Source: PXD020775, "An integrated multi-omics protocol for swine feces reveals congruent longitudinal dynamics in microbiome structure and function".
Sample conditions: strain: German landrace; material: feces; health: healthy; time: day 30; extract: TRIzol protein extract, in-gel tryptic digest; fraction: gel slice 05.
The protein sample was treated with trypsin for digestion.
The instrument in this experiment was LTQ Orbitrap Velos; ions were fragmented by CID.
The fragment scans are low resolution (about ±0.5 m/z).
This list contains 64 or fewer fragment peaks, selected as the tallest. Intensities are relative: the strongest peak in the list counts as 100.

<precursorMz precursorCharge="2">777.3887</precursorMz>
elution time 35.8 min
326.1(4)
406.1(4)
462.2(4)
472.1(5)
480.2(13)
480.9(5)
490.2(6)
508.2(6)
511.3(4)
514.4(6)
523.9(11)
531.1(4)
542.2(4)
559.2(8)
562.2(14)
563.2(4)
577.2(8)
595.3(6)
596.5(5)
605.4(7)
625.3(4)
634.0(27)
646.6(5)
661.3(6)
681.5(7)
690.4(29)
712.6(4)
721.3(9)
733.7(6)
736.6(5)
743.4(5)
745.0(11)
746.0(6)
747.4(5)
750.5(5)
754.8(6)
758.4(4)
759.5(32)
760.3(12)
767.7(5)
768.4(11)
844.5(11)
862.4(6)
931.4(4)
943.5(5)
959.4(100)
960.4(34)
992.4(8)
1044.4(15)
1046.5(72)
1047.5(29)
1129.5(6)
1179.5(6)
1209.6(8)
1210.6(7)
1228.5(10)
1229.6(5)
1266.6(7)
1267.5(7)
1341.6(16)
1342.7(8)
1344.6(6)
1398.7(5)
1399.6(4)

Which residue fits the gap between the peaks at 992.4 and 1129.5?
With a residue mass of 137.1, histidine (H) matches the gap of 137.1.

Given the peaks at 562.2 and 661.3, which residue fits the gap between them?
A difference of 99.1 is observed; it matches valine (V), residue mass 99.1.

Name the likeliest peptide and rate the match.
SSLGYSPSNVHVIGH [confident, 99%]

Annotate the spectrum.
326.1 is y3, 562.2 is y5, 661.3 is y6, 862.4 is y8, 959.4 is y9, 1046.5 is y10, 523.9 is y10^2+, 1209.6 is y11, 605.4 is y11^2+, 1266.6 is y12, 634.0 is y12^2+, 690.4 is y13^2+, 508.2 is b5, 595.3 is b6, 992.4 is b10, 1129.5 is b11, 1228.5 is b12, 1341.6 is b13, 1398.7 is b14, 758.4 is y7-NH3, 844.5 is y8-H2O, 490.2 is b5-H2O, 577.2 is b6-H2O, 480.2 is a5 or y9^2+, 768.4 is p-H2O^2+, 563.2 is y5 13C, 960.4 is y9 13C, 1047.5 is y10 13C, 1229.6 is b12 13C, 1342.7 is b13 13C, 1399.6 is b14 13C

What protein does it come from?
Pancreatic triacylglycerol lipase (PNLIP, P00591), residues 138 to 152 (shared; other genes: 1).

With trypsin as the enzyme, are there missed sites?
No site was missed.

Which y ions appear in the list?
y3, y5, y6, y8, y9, y10, y11, y12 and y13.